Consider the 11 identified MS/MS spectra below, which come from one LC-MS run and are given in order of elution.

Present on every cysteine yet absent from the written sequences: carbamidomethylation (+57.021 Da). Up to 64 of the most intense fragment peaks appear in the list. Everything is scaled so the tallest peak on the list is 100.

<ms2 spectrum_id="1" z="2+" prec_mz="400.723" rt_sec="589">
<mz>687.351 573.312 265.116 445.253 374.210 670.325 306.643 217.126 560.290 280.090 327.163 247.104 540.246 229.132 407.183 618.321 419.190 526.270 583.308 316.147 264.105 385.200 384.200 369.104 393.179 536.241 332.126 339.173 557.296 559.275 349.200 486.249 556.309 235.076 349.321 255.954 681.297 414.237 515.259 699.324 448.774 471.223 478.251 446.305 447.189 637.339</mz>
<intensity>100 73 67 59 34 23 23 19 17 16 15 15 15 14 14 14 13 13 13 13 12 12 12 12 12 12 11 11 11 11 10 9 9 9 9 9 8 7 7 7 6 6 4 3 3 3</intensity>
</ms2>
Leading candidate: INQAQAR (secure, 99%)
Protein match: histidine kinase (CCNA_00760, A0A0H3C5H6); Order not shown by the fragments: Q5-R7
Assignments: 229.132 (y2-NH3); 339.173 (b3-NH3); 374.210 (y3); 445.253 (y4); 573.312 (y5); 670.325 (y6-NH3); 687.351 (y6)

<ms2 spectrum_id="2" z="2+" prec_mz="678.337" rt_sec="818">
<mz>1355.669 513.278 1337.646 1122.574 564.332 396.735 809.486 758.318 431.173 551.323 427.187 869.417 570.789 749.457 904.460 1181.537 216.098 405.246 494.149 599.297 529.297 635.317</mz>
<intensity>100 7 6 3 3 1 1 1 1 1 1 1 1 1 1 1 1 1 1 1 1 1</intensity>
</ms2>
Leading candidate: SQDSEEVIHRR (probable, 90%)
Protein match: Guanylate kinase (gmk, Q9A7N9); Order not shown by the fragments: S1-Q2, S4-E5, E6-R10
Assignments: 216.098 (b2); 396.735 (y6-NH3²⁺); 405.246 (y6²⁺); 513.278 (y8²⁺); 564.332 (y4-NH3); 570.789 (y9²⁺); 809.486 (y6); 1122.574 (y9-H2O); 1181.537 (b10); 1355.669 (prec)

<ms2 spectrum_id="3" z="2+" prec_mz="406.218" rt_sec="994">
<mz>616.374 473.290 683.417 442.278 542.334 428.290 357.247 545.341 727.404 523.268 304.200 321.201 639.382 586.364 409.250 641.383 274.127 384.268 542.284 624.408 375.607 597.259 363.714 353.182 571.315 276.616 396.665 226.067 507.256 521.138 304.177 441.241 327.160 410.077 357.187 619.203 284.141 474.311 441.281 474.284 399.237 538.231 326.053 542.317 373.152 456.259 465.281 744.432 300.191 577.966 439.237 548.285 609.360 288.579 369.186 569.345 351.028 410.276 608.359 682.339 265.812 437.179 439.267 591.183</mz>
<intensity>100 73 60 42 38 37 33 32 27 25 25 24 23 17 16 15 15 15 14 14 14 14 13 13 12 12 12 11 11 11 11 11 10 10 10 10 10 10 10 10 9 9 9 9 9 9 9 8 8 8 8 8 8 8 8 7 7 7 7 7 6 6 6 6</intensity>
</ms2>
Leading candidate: GDPNAPLK (probable, 90%)
Protein match: Elongation factor 4 (lepA, B8H2Z7); Order not shown by the fragments: G1-D2, P6-K8
Assignments: 357.247 (y3); 410.276 (y4-H2O); 428.290 (y4); 437.179 (b5-H2O); 542.334 (y5); 639.382 (y6)

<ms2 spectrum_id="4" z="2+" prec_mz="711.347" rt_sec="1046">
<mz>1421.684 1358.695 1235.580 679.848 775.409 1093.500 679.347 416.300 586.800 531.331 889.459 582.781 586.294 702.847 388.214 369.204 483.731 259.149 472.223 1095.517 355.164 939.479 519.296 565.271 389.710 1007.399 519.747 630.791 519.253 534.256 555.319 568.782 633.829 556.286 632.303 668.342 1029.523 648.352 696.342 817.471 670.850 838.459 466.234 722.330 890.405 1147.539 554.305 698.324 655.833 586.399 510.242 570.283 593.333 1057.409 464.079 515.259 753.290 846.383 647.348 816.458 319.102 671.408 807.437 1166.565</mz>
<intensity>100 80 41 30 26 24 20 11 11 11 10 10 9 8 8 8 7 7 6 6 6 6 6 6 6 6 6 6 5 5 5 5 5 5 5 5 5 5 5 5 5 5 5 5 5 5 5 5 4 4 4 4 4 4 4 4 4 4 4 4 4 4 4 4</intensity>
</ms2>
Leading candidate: SVAAGM(+15.99)NPM(+15.99)DLKR (secure, 99%)
Protein match: Chaperonin GroEL (groEL, B8H163); Order not shown by the fragments: S1-V2, G5-M6, P8-M9, L11-R13
Assignments: 388.214 (y6²⁺); 416.300 (y3); 510.242 (y8-NH3²⁺); 531.331 (y4); 582.781 (y10²⁺); 679.347 (prec-CH4SO²⁺); 679.848 (prec-CH4SO²⁺ 13C); 702.847 (prec-NH3²⁺); 775.409 (y6); 889.459 (y7); 1029.523 (y9-CH4SO); 1093.500 (y9); 1147.539 (y10-NH3); 1235.580 (y11); 1421.684 (prec)

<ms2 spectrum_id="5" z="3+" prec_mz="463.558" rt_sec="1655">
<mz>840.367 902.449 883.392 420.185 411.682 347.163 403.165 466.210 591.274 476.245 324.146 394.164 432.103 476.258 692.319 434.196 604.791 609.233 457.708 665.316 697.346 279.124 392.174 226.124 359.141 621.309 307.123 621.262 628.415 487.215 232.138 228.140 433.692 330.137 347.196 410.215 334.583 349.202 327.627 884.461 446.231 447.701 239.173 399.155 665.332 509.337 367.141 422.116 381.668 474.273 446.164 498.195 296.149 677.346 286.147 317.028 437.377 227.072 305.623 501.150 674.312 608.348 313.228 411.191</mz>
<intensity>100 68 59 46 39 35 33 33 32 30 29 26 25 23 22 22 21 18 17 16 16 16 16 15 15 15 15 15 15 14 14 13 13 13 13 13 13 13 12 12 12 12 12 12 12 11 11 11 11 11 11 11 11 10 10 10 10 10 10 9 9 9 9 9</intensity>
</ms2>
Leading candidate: YWHPLTDETAR (probable, 90%)
Protein match: Ferrochelatase (hemH, B8GW40); Order not shown by the fragments: Y1-H3, P4-L5, E8-R11
Assignments: 476.245 (y4); 487.215 (b3); 591.274 (y5); 604.791 (y10-NH3²⁺); 674.312 (y6-H2O); 692.319 (y6); 697.346 (b5); 902.449 (y8)

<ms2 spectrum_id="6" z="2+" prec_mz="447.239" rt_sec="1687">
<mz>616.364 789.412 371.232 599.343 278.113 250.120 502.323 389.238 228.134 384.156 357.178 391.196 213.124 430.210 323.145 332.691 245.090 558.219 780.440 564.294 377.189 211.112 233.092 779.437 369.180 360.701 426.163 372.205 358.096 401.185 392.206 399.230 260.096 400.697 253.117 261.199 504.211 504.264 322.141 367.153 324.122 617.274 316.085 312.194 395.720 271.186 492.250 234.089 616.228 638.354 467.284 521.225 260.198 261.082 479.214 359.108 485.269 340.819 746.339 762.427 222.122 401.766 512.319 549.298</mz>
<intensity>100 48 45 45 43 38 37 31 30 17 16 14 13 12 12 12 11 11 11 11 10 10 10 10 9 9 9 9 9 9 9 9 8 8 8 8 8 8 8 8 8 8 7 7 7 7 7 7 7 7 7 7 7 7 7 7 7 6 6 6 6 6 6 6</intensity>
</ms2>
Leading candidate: NYNLELK (secure, 99%)
Protein match: TonB-dependent receptor (CCNA_01021, A0A0H3C6A4); Order not shown by the fragments: L6-K7
Assignments: 228.134 (int NL); 250.120 (a2); 260.198 (y2); 261.082 (b2-NH3); 278.113 (b2); 357.178 (int NLE); 371.232 (y3-H2O); 389.238 (y3); 391.196 (int YNL); 502.323 (y4); 599.343 (y5-NH3); 616.364 (y5); 779.437 (y6)

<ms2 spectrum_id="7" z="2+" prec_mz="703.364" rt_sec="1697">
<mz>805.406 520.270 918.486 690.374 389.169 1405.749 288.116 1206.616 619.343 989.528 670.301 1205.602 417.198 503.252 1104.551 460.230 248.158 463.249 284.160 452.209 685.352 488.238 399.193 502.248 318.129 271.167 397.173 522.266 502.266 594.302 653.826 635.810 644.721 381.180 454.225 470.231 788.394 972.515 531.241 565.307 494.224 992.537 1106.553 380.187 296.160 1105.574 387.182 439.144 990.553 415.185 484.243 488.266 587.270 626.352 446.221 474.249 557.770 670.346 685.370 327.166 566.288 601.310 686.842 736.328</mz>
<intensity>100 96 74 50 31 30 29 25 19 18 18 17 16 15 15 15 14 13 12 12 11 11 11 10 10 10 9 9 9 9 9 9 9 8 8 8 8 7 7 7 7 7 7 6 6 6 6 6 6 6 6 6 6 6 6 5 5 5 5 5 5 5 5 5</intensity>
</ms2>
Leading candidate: VTTDALDAVGNTTK (secure, 99%)
Protein match: K(+)-insensitive pyrophosphate-energized proton pump (hppA, Q9A8J0); Order not shown by the fragments: N11-T12, T13-K14
Assignments: 248.158 (y2); 284.160 (b3-H2O); 288.116 (int TDA); 318.129 (int TTD); 399.193 (b4-H2O); 417.198 (b4); 446.221 (y4-NH3); 463.249 (y4); 470.231 (b5-H2O); 488.238 (b5); 502.266 (y5-H2O); 503.252 (y5-NH3); 520.270 (y5); 594.302 (y12-H2O²⁺); 601.310 (b6); 619.343 (y6); 653.826 (y13²⁺); 690.374 (y7); 788.394 (y8-NH3); 805.406 (y8); 918.486 (y9); 972.515 (y10-NH3); 989.528 (y10); 1104.551 (y11); 1205.602 (y12)

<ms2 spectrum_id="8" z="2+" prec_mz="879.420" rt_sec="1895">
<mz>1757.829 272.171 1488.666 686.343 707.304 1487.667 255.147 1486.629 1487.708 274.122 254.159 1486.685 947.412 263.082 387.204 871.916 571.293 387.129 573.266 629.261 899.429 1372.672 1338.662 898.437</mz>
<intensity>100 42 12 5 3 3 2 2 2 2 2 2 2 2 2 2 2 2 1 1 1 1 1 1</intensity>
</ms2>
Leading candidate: LCELMGRPDLADDPR (probable, 90%)
Protein match: CoA-transferase family III protein (CCNA_03677, A0A0H3CE04); Order not shown by the fragments: L1-C2, E3-R7, P8-D9, A11-D12, P14-R15
Assignments: 255.147 (y2-NH3); 272.171 (y2); 274.122 (b2); 387.204 (y3); 573.266 (y5); 686.343 (y6); 898.437 (y8); 1338.662 (y12-NH3); 1486.685 (b13)

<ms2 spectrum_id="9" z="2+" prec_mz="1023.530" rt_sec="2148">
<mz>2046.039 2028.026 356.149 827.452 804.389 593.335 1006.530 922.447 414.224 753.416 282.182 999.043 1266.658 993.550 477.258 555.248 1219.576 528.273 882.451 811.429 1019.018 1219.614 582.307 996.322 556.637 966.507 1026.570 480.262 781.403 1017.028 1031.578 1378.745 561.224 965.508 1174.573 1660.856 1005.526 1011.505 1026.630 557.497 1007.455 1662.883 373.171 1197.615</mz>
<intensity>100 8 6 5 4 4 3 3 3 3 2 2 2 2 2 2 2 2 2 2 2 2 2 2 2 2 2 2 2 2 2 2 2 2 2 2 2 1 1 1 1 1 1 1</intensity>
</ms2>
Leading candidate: AGAPEEILTEAHPHIGTFR (probable, 90%)
Protein match: FAD-dependent dehydrogenase (CCNA_01490, A0A0H3C7H0); Order not shown by the fragments: A1-E6, A11-H12, P13-H14, G16-R19
Assignments: 480.262 (y4); 555.248 (b6); 593.335 (y5); 753.416 (a8); 781.403 (b8); 827.452 (y7); 882.451 (b9); 1011.505 (b10); 1219.614 (b12); 1378.745 (y12); 2046.039 (prec)

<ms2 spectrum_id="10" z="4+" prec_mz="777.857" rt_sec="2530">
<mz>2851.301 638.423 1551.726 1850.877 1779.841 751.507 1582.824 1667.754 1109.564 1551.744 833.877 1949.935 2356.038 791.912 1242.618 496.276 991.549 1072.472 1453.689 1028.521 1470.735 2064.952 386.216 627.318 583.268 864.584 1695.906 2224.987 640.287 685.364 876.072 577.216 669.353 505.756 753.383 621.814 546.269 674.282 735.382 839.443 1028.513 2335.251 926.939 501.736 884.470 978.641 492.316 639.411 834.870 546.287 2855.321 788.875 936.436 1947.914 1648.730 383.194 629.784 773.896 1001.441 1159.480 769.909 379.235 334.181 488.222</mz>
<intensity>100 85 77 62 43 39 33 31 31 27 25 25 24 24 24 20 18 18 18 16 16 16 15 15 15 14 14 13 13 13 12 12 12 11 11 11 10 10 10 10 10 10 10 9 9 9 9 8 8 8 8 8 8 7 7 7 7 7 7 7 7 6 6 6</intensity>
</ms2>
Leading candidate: DAAPEVGIMCDVALDPFTDHGHDGVVEGGK (probable, 90%)
Protein match: Delta-aminolevulinic acid dehydratase (CCNA_01409, A0A0H3C809); Order not shown by the fragments: D1-A3, P4-V6, P16-D19, H20-K30
Assignments: 383.194 (int PEVG); 496.276 (int PEVGI); 546.269 (y11²⁺); 583.268 (b6); 627.318 (int PEVGIM); 640.287 (b7); 753.383 (b8); 833.877 (y16²⁺); 936.436 (y10-H2O); 1159.480 (b11); 1551.726 (y15); 1648.730 (y16-H2O); 1779.841 (y17); 1850.877 (y18); 1949.935 (y19); 2064.952 (y20); 2224.987 (y21); 2356.038 (y22); 2851.301 (y27)
Likely also present: RQTPTTQAGSVDLNLIPPALIK (3+, m/z 778.44): 386.216 (b3); 638.423 (y6); 685.364 (b6); 751.507 (y7); 978.641 (y9); 1028.513 (b10); 1582.824 (b15); 1695.906 (b16)

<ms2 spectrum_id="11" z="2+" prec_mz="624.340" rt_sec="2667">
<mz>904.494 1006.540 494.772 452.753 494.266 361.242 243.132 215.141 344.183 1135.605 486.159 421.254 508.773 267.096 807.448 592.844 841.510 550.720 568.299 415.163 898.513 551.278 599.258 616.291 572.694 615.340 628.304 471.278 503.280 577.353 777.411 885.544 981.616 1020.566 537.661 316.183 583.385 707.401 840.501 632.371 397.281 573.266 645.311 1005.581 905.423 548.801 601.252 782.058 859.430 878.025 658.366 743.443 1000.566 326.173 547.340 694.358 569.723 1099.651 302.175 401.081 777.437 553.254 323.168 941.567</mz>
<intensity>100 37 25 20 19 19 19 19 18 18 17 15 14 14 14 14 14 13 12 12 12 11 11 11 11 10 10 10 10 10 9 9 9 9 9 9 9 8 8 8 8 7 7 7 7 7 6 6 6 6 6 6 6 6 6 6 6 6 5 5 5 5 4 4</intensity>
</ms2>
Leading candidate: IETPLM(+15.99)WLTK (secure, 99%)
Protein match: 7-cyano-7-deazaguanine synthase (queC, B8H3X3); Order not shown by the fragments: I1-E2, M6-W7, L8-K10
Assignments: 215.141 (a2); 243.132 (b2); 316.183 (a3); 326.173 (b3-H2O); 344.183 (b3); 361.242 (y3); 452.753 (y7²⁺); 471.278 (y8-CH4SO²⁺); 494.266 (y8-H2O²⁺); 494.772 (y8-NH3²⁺); 503.280 (y8²⁺); 615.340 (prec-H2O²⁺); 694.358 (y5); 743.443 (y6-CH4SO); 807.448 (y6); 840.501 (y7-CH4SO); 904.494 (y7)

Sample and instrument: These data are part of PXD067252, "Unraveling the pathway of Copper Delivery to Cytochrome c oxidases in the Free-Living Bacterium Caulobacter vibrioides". Organism of origin: Caulobacter vibrioides NA1000. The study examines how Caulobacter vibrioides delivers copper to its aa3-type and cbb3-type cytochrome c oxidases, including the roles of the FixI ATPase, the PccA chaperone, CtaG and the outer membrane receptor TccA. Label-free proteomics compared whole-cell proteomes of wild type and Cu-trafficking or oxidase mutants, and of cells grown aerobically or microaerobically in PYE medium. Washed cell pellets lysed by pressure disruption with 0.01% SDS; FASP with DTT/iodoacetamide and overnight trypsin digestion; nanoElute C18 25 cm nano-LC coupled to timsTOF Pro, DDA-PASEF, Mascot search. Conditions of this sample: strain: NA1000; material: whole cells. Protein digestion was performed with trypsin. For these measurements the instrument was timsTOF Pro.